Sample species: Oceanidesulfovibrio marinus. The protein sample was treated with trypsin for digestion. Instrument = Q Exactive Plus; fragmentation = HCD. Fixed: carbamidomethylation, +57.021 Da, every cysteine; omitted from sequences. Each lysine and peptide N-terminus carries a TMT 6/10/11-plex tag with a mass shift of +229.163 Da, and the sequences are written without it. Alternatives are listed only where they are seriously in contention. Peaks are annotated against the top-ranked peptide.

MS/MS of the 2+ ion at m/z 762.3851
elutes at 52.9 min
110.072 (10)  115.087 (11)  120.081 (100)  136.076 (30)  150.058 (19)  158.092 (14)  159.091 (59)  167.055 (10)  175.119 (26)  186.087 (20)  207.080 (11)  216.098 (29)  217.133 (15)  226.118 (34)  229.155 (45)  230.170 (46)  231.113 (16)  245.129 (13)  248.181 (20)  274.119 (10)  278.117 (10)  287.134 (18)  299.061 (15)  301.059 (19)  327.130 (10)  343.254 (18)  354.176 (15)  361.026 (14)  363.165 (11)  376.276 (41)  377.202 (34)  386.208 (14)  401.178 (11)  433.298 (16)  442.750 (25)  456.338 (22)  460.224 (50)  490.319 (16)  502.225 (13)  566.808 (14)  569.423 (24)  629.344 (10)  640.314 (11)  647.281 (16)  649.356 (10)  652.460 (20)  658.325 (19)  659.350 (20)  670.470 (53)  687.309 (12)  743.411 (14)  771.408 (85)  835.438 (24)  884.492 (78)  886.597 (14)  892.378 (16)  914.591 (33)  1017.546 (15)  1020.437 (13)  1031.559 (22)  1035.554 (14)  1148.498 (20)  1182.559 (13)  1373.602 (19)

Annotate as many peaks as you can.
y1 at 150.058; y2 at 207.080; y3 at 278.117; b2 at 460.224; b4 at 658.325; b5 at 771.408; b6 at 884.492; b7 at 1031.559; b4-H2O at 640.314; a5 at 743.411; internal-TNA at 287.134; internal-FTN at 363.165; Imm-F at 120.081; intact tag at 230.170

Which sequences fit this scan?
DDPTLLFTNAGM
Reliability: 0.99
Could also be: n/a

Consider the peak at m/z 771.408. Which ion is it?
It is b5 at m/z 771.408: the first 5 residues (DDPTL), charge 1+.

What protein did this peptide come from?
Alanine--tRNA ligase (alaS, A0ABX6NMT4), residues 34 to 45.